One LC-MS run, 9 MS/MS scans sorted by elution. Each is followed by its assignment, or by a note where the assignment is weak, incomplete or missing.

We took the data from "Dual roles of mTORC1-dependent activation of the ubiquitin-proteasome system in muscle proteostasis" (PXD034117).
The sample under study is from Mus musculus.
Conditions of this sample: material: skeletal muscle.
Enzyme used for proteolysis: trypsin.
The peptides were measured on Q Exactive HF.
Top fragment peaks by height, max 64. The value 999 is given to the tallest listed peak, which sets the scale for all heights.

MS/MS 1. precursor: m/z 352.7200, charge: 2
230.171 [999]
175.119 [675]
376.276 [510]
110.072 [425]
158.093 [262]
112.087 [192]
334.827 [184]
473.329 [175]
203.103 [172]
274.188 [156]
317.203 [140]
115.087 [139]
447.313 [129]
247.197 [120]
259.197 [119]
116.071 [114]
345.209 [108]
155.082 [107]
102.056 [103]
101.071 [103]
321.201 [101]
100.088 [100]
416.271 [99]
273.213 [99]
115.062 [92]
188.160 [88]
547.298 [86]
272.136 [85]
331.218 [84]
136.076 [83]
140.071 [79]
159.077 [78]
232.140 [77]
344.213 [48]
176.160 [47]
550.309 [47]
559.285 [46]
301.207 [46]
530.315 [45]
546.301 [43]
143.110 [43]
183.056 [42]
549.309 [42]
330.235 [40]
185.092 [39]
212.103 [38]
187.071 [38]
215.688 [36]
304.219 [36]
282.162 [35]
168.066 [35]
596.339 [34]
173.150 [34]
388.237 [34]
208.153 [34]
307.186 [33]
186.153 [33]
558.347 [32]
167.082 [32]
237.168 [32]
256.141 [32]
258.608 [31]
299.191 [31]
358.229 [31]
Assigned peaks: no assignments
Possible sequences: not identified

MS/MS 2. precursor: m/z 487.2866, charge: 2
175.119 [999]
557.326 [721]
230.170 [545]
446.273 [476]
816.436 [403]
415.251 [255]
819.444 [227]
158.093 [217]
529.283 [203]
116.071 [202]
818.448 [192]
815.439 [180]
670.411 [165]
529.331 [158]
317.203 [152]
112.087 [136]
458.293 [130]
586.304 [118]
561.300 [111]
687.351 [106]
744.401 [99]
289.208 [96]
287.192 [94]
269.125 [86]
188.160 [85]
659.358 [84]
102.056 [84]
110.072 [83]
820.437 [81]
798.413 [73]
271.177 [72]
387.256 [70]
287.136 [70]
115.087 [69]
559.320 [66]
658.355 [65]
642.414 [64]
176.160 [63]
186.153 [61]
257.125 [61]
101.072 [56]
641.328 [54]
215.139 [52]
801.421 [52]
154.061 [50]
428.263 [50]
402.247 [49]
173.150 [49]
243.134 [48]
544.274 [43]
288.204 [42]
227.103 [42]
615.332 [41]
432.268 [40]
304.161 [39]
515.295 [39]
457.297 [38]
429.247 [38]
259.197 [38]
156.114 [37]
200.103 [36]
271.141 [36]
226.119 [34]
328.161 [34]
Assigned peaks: no assignments
Possible sequences: unassigned

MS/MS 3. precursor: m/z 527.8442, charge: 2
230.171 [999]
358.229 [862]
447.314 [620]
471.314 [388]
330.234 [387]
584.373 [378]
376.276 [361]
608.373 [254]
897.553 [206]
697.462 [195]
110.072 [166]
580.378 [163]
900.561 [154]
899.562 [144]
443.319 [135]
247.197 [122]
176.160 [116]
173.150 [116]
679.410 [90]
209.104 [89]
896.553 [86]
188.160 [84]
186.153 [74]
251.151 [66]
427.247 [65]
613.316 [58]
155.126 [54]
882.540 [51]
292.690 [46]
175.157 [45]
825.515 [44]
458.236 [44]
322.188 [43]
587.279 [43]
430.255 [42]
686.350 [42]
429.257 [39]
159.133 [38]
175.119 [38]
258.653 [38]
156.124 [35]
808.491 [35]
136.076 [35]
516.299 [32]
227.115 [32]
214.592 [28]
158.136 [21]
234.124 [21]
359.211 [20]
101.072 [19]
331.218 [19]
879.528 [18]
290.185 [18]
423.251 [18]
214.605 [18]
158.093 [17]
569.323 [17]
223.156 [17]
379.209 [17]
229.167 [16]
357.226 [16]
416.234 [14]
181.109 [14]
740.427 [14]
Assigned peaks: no assignments
Possible sequences: unknown

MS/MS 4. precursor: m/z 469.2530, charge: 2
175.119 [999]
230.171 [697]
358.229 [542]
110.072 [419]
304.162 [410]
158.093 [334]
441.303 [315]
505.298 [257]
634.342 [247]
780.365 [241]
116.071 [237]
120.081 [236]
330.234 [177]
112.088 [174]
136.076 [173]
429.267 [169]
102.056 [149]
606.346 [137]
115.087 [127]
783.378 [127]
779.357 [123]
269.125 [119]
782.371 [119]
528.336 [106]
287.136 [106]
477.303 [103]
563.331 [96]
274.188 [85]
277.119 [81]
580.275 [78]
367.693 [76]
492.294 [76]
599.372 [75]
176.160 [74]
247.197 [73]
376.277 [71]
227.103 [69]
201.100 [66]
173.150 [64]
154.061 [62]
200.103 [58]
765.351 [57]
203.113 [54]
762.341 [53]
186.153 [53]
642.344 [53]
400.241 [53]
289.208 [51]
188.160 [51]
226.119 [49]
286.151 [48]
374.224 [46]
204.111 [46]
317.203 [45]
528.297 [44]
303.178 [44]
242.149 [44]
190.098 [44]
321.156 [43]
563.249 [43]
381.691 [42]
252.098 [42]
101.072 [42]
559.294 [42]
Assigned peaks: no assignments
Possible sequences: no reliable match

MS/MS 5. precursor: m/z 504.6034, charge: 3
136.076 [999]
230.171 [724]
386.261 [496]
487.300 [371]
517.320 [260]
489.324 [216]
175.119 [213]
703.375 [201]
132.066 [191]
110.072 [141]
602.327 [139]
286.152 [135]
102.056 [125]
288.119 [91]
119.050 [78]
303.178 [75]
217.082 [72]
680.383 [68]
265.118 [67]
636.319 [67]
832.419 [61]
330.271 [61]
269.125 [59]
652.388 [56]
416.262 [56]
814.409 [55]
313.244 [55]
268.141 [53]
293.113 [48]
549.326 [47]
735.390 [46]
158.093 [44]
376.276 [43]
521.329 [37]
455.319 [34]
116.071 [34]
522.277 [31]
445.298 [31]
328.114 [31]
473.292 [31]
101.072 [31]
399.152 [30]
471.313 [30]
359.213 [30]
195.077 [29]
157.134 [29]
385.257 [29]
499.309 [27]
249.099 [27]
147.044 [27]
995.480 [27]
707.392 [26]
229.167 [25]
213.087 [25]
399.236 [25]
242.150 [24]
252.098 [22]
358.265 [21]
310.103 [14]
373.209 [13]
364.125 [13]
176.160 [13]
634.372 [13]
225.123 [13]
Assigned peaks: no assignments
Possible sequences: no confident match

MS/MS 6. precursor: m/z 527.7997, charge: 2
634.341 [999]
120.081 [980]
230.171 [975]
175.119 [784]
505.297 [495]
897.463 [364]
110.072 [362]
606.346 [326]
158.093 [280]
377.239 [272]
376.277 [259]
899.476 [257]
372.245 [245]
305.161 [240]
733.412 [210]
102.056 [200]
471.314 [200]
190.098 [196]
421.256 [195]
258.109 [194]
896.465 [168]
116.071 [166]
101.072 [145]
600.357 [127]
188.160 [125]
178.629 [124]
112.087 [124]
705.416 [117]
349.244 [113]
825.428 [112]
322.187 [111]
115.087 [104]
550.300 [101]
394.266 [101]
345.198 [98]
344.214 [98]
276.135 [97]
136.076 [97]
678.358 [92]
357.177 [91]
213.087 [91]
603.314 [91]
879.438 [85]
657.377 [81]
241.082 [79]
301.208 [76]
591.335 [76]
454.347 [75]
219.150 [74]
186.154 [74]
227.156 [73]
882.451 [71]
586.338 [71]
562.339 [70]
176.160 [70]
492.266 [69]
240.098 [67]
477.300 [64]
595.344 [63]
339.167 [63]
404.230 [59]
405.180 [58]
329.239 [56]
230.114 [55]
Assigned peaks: no assignments
Possible sequences: none found

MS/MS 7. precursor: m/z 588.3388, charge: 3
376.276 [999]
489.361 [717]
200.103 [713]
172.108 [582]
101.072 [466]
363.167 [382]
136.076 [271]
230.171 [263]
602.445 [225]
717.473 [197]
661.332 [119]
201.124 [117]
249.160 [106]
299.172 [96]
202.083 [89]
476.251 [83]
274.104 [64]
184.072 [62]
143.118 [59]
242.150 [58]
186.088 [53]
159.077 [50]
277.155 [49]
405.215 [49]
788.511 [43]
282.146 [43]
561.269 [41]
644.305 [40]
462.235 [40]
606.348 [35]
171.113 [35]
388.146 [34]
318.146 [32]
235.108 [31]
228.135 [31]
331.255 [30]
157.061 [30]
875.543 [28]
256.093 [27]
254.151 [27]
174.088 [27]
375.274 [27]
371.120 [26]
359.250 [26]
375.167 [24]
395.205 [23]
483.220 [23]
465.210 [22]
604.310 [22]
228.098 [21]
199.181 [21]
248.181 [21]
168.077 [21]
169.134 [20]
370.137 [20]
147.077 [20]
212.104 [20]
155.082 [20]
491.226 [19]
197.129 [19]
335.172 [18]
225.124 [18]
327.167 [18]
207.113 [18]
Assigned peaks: no assignments
Possible sequences: no reliable match

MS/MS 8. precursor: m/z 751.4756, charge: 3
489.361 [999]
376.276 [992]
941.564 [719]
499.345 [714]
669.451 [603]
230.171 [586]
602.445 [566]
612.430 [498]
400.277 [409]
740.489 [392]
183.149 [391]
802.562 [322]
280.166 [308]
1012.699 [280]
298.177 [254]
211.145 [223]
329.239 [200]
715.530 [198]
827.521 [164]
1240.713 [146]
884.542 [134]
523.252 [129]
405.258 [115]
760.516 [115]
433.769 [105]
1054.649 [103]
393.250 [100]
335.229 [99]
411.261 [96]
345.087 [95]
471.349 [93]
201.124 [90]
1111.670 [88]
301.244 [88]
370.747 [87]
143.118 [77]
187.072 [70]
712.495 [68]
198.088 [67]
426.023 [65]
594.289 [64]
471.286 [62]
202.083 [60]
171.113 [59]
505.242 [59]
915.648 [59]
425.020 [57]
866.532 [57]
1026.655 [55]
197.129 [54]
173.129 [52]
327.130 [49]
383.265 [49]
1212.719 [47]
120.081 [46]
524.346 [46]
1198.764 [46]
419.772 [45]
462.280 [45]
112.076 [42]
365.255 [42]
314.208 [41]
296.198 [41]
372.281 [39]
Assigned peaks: no assignments
Possible sequences: not identified
Part of the spectrum fits: (tmt)-VAVLGASGGIGQPLSLLLK(tmt) [z=3] - 376.276: y1, 400.277: b2, 489.361: y2, 499.345: b3, 602.445: y3, 612.430: b4, 669.451: b5, 715.530: y4, 740.489: b6, 802.562: y5, 827.521: b7, 884.542: b8, 915.648: y6, 941.564: b9, 1012.699: y7, 1054.649: b10, 1111.670: b11

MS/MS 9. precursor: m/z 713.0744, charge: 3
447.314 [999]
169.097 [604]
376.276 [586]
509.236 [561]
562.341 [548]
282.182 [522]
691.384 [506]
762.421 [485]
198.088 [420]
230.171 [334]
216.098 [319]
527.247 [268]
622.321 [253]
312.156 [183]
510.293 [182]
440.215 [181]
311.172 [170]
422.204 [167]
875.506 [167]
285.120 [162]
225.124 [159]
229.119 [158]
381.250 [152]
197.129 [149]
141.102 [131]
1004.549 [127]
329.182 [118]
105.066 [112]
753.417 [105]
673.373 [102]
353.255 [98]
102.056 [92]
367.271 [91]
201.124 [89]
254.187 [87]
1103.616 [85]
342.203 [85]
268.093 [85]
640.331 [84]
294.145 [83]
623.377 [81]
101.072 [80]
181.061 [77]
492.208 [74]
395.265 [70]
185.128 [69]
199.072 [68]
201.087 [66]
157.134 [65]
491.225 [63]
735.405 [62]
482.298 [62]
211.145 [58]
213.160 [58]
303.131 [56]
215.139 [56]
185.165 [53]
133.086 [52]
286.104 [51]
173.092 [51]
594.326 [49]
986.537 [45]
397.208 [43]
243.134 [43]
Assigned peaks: no assignments
Possible sequences: unknown